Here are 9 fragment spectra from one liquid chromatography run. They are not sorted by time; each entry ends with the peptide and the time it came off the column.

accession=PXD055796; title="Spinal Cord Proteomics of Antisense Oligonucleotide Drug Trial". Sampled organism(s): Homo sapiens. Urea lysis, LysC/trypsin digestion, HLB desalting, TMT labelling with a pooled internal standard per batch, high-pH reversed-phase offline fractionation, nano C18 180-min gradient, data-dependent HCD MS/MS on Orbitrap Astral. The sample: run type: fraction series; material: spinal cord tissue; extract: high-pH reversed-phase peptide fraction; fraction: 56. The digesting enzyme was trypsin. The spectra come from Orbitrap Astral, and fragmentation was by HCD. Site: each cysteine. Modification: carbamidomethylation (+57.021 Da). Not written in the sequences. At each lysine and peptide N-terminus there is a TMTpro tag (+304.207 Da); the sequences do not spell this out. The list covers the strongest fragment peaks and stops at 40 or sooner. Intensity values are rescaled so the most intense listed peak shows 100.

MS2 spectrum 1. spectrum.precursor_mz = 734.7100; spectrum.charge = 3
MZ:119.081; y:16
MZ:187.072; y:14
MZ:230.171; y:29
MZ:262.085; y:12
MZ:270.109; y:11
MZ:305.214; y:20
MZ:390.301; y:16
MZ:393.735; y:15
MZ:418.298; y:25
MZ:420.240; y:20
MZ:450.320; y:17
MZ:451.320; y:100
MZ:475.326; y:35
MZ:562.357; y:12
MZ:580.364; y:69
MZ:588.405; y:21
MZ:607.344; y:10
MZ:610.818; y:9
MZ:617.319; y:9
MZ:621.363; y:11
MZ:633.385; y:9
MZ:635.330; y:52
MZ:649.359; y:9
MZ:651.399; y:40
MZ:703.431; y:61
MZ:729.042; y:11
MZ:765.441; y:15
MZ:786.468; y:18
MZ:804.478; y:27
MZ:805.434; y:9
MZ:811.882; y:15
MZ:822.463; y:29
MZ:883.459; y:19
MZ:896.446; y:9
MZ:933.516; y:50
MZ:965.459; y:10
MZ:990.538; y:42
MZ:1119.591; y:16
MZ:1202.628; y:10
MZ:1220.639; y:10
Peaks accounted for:
y1 451.320
y2 580.364
b4 703.431
b6 933.516
b7 990.538
y3 651.399
b2 475.326
y5 822.463
b5 804.478
b1 418.298
b3 588.405
tag ion 305.214
b5-H2O 786.468
a1 390.301
b8 1119.591
y4 765.441
internal-EG 187.072
internal-TC 262.085
y2-H2O 562.357
p-NH3^3+ 729.042
b9-H2O 1202.628
y6-NH3 965.459
b9 1220.639
y5-NH3 805.434
y3-H2O 633.385
Putative IDs:
1. IGLDTEGETCGNAEK (99%)
RT: 5.1 min

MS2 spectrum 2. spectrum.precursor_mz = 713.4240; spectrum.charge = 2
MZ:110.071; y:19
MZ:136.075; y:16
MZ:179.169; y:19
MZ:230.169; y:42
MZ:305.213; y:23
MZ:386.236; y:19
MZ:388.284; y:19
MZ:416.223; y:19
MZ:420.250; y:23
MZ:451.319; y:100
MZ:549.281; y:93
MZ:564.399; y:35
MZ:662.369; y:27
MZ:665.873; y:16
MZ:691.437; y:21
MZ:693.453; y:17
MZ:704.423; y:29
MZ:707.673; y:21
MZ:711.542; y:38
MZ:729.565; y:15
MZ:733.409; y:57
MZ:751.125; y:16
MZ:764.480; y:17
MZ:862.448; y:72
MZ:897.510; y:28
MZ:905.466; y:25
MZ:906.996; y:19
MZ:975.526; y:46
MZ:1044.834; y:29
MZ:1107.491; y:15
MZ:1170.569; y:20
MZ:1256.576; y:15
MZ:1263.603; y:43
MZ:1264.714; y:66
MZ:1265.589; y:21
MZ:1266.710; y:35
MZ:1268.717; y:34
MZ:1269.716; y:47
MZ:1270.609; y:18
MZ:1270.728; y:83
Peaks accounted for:
y1 451.319
b2 549.281
b5 862.448
b4 733.409
b6 975.526
y2 564.399
p-H2O^2+ 704.423
b3 662.369
tag ion 305.213
y4 764.480
y3 693.453
Putative IDs:
1. DELAELK (98%)
RT: 6.5 min

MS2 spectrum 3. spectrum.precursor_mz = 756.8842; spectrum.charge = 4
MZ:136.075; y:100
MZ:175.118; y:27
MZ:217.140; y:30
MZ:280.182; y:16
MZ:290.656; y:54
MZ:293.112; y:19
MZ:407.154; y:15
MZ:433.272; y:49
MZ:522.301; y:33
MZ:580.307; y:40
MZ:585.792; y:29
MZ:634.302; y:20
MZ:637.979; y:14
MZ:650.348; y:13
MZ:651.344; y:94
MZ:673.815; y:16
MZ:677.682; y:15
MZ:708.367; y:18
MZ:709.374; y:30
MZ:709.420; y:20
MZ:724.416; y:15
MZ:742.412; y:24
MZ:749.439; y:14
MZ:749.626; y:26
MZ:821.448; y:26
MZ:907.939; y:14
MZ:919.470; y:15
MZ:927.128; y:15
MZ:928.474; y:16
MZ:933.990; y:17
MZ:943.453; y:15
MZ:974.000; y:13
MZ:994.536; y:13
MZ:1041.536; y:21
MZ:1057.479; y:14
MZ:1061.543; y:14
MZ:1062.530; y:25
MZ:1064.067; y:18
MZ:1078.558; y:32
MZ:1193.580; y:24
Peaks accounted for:
imm. Y 136.075
b3 651.344
b1 433.272
b2 580.307
y4 522.301
y9 1078.558
y1 175.118
y7 821.448
y10 1193.580
y15^2+ 1041.536
internal-YE 293.112
y6 708.367
internal-YEN 407.154
b5 943.453
y13-NH3^2+ 919.470
b6 1057.479
b11^2+ 974.000
Putative IDs:
1. QM[Oxidation]AYENLNDKDQELGEYLAR (99%)
RT: 8.2 min

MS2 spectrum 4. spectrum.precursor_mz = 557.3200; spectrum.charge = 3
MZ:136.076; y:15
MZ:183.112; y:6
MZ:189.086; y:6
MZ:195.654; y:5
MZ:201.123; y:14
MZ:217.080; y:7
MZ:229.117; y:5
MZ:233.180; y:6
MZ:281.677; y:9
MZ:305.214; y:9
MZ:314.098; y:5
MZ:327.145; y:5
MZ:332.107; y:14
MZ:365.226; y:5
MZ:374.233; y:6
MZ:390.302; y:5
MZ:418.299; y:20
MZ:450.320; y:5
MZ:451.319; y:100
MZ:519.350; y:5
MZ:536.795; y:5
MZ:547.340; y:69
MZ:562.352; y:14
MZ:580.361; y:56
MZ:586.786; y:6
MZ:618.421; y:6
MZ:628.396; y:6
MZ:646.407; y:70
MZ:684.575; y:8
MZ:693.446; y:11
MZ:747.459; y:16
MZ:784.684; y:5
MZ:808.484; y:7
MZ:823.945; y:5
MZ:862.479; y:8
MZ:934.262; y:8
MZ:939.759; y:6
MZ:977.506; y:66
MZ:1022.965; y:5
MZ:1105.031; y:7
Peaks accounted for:
y1 451.319
b3 646.407
b2 547.340
b6 977.506
y2 580.361
b1 418.299
b4 747.459
internal-VT 201.123
y2-H2O 562.352
internal-TDD 332.107
y3 693.446
tag ion 305.214
y2-H2O^2+ 281.677
b5 862.479
y4 808.484
internal-TD 217.080
a3 618.421
b3-H2O 628.396
internal-VT-H2O 183.112
internal-TD-CO 189.086
internal-TDD-H2O 314.098
internal-EV 229.117
a2 519.350
a1 390.302
Putative IDs:
1. LEVTDDLEK (99%)
RT: 7.7 min

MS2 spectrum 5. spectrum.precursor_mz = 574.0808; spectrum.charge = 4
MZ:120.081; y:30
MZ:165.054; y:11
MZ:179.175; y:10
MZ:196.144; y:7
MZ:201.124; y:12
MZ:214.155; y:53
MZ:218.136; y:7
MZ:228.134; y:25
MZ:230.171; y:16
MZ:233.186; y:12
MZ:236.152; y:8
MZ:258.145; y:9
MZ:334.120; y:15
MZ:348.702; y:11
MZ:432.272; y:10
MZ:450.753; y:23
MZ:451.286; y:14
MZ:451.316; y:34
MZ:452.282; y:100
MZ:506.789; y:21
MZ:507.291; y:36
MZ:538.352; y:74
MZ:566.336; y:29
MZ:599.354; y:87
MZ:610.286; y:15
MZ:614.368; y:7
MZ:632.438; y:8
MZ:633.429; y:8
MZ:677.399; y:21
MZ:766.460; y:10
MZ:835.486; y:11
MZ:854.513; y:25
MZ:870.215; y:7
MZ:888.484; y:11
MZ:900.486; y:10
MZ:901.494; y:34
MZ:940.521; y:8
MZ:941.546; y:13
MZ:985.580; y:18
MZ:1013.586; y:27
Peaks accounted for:
b1 452.282
b2 599.354
y2 538.352
y1 451.316
imm. F 120.081
b6 1013.586
internal-VQ 228.134
a6 985.580
internal-LS 201.124
y5-H2O 835.486
b5 900.486
y4 766.460
y3-H2O 633.429
y6 940.521
Putative IDs:
1. FFPFGLVQLSSDLSK (99%)
RT: 16.4 min

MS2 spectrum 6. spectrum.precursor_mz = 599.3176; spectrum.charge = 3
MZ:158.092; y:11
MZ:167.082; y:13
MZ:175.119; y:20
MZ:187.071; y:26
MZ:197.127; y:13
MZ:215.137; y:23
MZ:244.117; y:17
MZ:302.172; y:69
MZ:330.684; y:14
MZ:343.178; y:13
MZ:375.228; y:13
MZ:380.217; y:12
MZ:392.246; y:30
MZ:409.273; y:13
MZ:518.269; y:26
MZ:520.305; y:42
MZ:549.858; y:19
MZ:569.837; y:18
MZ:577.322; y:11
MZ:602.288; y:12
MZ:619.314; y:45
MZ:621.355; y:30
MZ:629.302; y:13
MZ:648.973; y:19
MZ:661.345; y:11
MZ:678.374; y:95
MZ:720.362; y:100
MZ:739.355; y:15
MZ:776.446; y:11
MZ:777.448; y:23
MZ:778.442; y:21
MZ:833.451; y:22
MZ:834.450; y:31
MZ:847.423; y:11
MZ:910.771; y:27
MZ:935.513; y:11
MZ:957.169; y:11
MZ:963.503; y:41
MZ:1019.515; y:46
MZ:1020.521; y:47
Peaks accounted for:
y6 720.362
b4 678.374
y9 isotope 1020.521
y9 1019.515
y5 619.314
b2 520.305
b7 963.503
b6 834.450
b1 392.246
b3 621.355
internal-GE 187.071
y4 518.269
b5 777.448
internal-LT 215.137
y7 833.451
y1 175.119
internal-LT-H2O 197.127
y5-NH3 602.288
a7 935.513
b4-NH3 661.345
y1-NH3 158.092
Putative IDs:
1. SQTGVGELTTQNTR (99%)
RT: 2.3 min

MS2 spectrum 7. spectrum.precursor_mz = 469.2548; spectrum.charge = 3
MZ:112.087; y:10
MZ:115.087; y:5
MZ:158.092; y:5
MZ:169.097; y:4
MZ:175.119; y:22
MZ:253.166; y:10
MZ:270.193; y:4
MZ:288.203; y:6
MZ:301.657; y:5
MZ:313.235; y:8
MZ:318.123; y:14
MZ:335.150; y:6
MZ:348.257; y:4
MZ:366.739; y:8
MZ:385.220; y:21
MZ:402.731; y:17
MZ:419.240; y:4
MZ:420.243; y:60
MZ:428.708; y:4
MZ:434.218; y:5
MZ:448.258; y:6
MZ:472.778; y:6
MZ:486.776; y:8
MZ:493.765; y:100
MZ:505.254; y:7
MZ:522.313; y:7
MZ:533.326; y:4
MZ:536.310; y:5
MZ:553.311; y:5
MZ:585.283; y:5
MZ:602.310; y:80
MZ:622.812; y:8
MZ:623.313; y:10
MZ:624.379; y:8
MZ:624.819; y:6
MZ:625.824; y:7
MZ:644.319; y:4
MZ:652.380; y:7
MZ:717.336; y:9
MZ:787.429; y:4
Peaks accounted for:
y8^2+ 493.765
y5 602.310
b1 420.243
y1 175.119
internal-LRD 385.220
b4^2+ 402.731
y2-NH3 318.123
imm. R-NH3 112.087
y6 717.336
b6^2+ 486.776
y4 505.254
y2 335.150
y1-NH3 158.092
y5-NH3 585.283
y5^2+ 301.657
y3 434.218
b7^2+ 536.310
internal-PA 169.097
b4-NH3 787.429
b2 533.326
internal-LR 270.193
y7-NH3^2+ 428.708
Putative IDs:
1. DLRDPAVCR (99%)
RT: 1.8 min

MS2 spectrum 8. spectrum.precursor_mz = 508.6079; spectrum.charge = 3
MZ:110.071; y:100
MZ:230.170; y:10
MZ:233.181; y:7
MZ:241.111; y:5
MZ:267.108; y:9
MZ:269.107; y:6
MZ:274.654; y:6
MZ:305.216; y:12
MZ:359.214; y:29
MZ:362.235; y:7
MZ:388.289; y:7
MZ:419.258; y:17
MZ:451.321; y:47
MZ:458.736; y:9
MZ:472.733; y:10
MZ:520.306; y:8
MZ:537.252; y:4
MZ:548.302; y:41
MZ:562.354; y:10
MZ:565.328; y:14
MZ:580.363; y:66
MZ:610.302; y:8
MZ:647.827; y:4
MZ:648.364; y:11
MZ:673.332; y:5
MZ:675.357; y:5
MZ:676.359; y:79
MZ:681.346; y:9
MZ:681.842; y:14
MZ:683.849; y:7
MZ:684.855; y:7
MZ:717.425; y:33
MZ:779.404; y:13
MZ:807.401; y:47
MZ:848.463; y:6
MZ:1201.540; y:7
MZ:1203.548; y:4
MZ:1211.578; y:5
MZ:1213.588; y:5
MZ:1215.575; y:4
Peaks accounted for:
imm. H 110.071
b4 676.359
y2 580.363
y1 451.321
b5 807.401
b3 548.302
y3 717.425
y3^2+ 359.214
b2 419.258
a5 779.404
tag ion 305.216
a4 648.364
b6^2+ 472.733
y2-H2O 562.354
internal-HE 267.108
a3 520.306
b1 362.235
y4 848.463
internal-MH 269.107
internal-MH-CO 241.111
b7^2+ 537.252
Putative IDs:
1. GGEQMHEK (99%)
RT: 1.5 min

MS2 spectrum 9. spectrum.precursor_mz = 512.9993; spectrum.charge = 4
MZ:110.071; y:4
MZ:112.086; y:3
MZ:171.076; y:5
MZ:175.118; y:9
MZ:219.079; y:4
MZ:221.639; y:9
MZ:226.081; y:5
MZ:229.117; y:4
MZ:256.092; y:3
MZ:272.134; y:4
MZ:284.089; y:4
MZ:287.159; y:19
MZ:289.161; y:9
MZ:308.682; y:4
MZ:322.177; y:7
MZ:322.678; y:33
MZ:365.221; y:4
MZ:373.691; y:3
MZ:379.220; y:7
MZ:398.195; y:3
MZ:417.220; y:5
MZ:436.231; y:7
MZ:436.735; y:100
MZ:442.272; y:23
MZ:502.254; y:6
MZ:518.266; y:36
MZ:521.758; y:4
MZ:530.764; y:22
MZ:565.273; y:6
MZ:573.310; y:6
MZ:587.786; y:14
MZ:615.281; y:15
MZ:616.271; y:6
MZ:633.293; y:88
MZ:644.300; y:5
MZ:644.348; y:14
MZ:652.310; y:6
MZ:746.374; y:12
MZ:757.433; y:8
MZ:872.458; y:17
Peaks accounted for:
b5^2+ 436.735
y5 633.293
y4 518.266
b3^2+ 322.678
b1 442.272
b7^2+ 530.764
b2^2+ 287.159
b5 872.458
y5-H2O 615.281
b3 644.348
b8^2+ 587.786
y6 746.374
y2 289.161
b1^2+ 221.639
y1 175.118
b4 757.433
b4^2+ 379.220
b2 573.310
b6^2+ 502.254
b9^2+ 652.310
y5-NH3 616.271
y3 417.220
imm. H 110.071
b7-H2O^2+ 521.758
internal-LD 229.117
y2-NH3 272.134
imm. R-NH3 112.086
y6^2+ 373.691
Putative IDs:
1. HMALDMGNEIDTQNR (99%)
RT: 4.3 min